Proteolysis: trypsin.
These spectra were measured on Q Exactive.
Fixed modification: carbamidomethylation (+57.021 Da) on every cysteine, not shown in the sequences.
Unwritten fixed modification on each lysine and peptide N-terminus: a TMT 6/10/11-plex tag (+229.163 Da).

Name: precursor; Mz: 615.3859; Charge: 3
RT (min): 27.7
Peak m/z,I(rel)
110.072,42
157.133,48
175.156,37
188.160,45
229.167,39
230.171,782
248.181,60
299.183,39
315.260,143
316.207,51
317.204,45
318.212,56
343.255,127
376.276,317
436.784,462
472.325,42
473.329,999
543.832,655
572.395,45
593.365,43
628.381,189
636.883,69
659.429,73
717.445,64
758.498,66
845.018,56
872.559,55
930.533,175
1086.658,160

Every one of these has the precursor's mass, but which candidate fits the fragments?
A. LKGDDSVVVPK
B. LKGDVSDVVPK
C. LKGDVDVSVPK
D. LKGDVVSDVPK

C, which is LKGDVDVSVPK. Matching the b and y ions to the spectrum gives 7 for A, 7 for B, 12 for C and 7 for D.

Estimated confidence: 99%
Peak identities: cleaved tag (230.171); a(1) (315.260); b(1) (343.255); y(1) (376.276); b(4)^2+ (436.784); y(2) (473.329); b(6)^2+ (543.832); y(3) (572.395); b(7)^2+ (593.365); b(8)^2+ (636.883); y(4) (659.429); y(5) (758.498); b(4) (872.559); b(6) (1086.658)